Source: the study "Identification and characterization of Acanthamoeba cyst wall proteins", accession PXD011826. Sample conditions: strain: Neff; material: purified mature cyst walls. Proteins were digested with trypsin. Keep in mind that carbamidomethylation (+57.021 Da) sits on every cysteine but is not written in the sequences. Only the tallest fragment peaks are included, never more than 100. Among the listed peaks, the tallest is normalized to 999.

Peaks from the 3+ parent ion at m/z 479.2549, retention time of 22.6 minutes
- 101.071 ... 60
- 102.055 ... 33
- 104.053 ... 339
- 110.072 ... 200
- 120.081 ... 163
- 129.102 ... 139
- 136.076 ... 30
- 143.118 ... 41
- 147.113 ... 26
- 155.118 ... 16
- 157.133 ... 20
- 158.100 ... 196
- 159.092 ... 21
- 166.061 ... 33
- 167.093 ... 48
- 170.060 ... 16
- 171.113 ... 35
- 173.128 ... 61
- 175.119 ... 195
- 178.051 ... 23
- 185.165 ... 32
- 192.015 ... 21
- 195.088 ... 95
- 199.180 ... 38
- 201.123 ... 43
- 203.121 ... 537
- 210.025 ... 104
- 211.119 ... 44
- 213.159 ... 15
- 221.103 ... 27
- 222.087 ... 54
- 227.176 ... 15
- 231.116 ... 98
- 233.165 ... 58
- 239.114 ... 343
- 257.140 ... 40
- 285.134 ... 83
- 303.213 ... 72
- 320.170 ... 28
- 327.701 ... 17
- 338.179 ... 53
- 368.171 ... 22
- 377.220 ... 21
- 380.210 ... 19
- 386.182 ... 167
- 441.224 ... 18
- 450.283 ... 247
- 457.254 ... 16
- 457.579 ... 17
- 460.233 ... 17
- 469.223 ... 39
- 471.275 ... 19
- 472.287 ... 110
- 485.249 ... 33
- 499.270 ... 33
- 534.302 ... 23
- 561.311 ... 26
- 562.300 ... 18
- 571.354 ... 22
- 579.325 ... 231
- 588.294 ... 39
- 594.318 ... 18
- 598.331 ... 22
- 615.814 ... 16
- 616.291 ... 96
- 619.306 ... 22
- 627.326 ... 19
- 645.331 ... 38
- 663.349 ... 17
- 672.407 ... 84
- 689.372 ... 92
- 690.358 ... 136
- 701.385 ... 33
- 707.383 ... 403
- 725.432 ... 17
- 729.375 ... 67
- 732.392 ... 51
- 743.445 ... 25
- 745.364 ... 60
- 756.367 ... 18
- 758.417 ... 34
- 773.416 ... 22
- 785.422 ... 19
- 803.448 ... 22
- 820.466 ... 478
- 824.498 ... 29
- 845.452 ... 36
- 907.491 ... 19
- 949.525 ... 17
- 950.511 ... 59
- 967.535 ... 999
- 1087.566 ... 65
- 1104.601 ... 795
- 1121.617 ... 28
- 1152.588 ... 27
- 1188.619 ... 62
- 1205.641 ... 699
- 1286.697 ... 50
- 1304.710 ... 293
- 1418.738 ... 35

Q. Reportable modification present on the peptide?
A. Nope.

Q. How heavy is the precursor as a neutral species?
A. The calculation (m/z − 1.00728) × 3 returns 1434.743 Da.

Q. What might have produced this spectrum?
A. MVTHFIQEFKR (0.99)

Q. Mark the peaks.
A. 175.119 [y1], 303.213 [y2], 450.283 [y3], 579.325 [y4], 707.383 [y5], 820.466 [y6], 967.535 [y7], 1104.601 [y8], 1205.641 [y9], 1304.710 [y10], 231.116 [b2], 469.223 [b4], 616.291 [b5], 729.375 [b6], 561.311 [y4-H2O], 562.300 [y4-NH3], 689.372 [y5-H2O], 690.358 [y5-NH3], 803.448 [y6-NH3], 949.525 [y7-H2O], 950.511 [y7-NH3], 1087.566 [y8-NH3], 1188.619 [y9-NH3], 594.318 [y9-H2O²⁺], 1286.697 [y10-H2O], 203.121 [a2], 441.224 [a4], 588.294 [a5], 701.385 [a6], 173.128 [VT-CO internal], 201.123 [VT internal], 211.119 [TH-CO internal], 221.103 [TH-H2O internal], 239.114 [TH internal], 257.140 [HF-CO internal], 285.134 [HF internal], 320.170 [VTH-H2O internal], 338.179 [VTH internal], 368.171 [THF-H2O internal], 386.182 [THF internal], 485.249 [VTHF internal], 499.270 [THFI internal], 101.071 [immonium Q], 102.055 [immonium E], 104.053 [immonium M], 110.072 [immonium H], 120.081 [immonium F]

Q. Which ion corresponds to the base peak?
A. It is y7 at m/z 967.535: the last 7 residues (FIQEFKR), charge 1+.

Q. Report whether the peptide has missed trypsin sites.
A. n = 1; after K10.